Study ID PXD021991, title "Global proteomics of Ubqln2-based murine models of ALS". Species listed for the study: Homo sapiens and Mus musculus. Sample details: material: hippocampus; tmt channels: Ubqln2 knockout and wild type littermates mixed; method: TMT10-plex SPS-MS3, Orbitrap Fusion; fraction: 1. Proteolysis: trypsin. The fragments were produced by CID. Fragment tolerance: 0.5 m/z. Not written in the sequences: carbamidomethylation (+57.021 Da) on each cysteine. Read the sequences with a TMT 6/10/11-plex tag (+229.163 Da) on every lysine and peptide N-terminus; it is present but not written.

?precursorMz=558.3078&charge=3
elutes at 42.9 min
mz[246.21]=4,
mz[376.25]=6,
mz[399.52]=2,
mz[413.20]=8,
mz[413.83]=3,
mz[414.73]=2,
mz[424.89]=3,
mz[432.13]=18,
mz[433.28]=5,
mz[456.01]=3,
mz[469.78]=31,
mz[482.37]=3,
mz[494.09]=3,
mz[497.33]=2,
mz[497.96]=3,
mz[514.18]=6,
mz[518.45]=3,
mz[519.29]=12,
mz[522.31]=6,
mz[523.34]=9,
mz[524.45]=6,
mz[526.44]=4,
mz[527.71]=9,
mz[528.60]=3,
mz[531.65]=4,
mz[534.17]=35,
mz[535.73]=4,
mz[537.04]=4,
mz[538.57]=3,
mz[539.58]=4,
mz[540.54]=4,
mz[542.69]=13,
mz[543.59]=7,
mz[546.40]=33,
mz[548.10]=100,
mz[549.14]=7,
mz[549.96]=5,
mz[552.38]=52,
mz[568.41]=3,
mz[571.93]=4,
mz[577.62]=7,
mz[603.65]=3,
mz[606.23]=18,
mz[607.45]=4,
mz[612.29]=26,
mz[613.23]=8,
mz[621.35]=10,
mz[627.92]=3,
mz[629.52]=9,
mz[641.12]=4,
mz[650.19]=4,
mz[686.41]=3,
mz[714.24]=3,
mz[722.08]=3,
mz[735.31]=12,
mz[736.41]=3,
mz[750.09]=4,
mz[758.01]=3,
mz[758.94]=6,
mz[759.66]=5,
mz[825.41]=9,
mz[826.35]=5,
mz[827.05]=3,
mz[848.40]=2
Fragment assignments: 246.21: y2 +AR | 432.13: y4 +GE | 519.29: y5 +S | 606.23: y6 +S | 735.31: y7 +E | 848.40: y8 +L | 629.52: b4 | 825.41: b6 +PV | 469.78: b7^2+ +L | 534.17: b8^2+ +E | 621.35: b10^2+ +SS | 542.69: y11-NH3^2+ or y11-H2O^2+ | 612.29: b4-NH3 or b10-H2O^2+ | 552.38: p-H2O^3+ | 433.28: y4 iso1 | 736.41: y7 iso1 | 826.35: b6 iso1
Proposed sequence: QTLGPVLESSGEAR
Conf.: near certain, 99%
Calculated monoisotopic mass: 1671.8995 Da
Precursor error: +1.3 ppm
Bond coverage: 7 of 13
Measured neutral mass: 1671.902 Da